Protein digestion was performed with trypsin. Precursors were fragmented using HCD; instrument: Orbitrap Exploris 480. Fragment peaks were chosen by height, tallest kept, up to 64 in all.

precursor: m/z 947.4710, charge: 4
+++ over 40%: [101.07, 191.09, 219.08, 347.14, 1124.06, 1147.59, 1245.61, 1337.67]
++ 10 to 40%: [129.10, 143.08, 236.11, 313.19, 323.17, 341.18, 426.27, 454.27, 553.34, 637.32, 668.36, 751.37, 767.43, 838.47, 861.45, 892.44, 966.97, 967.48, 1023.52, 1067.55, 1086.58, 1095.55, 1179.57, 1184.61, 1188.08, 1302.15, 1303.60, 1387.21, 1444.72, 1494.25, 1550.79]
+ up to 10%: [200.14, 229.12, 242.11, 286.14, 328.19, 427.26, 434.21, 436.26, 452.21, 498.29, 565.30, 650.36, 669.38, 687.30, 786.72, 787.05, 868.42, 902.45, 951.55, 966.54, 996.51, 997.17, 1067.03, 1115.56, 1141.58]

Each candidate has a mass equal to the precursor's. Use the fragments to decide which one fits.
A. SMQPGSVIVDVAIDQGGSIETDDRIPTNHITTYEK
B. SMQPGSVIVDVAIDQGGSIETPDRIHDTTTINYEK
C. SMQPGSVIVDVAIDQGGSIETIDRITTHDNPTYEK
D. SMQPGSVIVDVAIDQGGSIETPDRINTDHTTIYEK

Choice C (SMQPGSVIVDVAIDQGGSIETIDRITTHDNPTYEK). Ion matches (b and y): 20 for A, 20 for B, 22 for C and 20 for D.

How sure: 0.99
Annotation: 637.32 (y5), 751.37 (y6 +N), 902.45 (y15²⁺), 966.97 (y16²⁺ +E), 1023.52 (y17²⁺ +I), 1067.03 (y18²⁺ +S), 1095.55 (y19²⁺ +G), 1124.06 (y20²⁺ +G), 1188.08 (y21²⁺ +Q), 1245.61 (y22²⁺ +D), 1302.15 (y23²⁺ +I), 868.42 (y23³⁺), 1337.67 (y24²⁺ +A), 1387.21 (y25²⁺ +V), 1444.72 (y26²⁺ +D), 1494.25 (y27²⁺ +V), 996.51 (y27³⁺), 1550.79 (y28²⁺ +I), 1147.59 (y32³⁺), 219.08 (b2 +SM), 347.14 (b3 +Q), 687.30 (b7), 1184.61 (b12), 129.10 (y1-H2O), 1115.56 (y20-NH3²⁺), 1179.57 (y21-NH3²⁺), 191.09 (a2), 229.12 (int(ID)), 242.11 (int(PGS)), 286.14 (int(DVA)), 328.19 (int(IVD)), 341.18 (int(PGSV)), 454.27 (int(PGSVI)), 553.34 (int(PGSVIV)), 101.07 (Imm-Q), 967.48 (y16²⁺ iso1)